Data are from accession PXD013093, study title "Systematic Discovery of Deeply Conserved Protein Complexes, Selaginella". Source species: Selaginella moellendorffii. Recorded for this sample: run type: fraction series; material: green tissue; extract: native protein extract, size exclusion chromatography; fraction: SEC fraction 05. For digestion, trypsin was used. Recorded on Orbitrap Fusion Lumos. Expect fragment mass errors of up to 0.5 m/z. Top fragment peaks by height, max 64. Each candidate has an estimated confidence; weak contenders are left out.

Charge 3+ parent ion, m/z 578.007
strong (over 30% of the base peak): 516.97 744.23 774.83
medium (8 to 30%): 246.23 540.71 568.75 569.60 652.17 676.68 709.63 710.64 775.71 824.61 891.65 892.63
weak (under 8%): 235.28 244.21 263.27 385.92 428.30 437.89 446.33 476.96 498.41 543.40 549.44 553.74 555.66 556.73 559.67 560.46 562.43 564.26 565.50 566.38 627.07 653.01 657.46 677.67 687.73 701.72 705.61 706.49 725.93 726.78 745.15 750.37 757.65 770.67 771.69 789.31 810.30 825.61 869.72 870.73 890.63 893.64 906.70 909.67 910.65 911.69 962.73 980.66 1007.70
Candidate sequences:
1. (ac)-AAPVVEKPKPAGLADVK (near certain)
Modified residues: acetylation on the N-terminus | Elemental formula: C79H134N20O23 | Share of listed intensity explained: 53% | Protein: Small ribosomal subunit protein uS7 domain-containing protein (SELMODRAFT_113426, D8QTD1) | Species: Selaginella moellendorffii | Residues whose order the peaks leave open: P8-D15, V16-K17
Annotated peaks: {"y2": 246.23, "y10^2+": 498.41, "y15^3+": 516.97, "y16^3+": 540.71, "y11^2+": 562.43, "y12^2+": 627.07, "y13^2+": 676.68, "y14^2+": 725.93, "b15^2+": 744.23, "y15^2+": 774.83}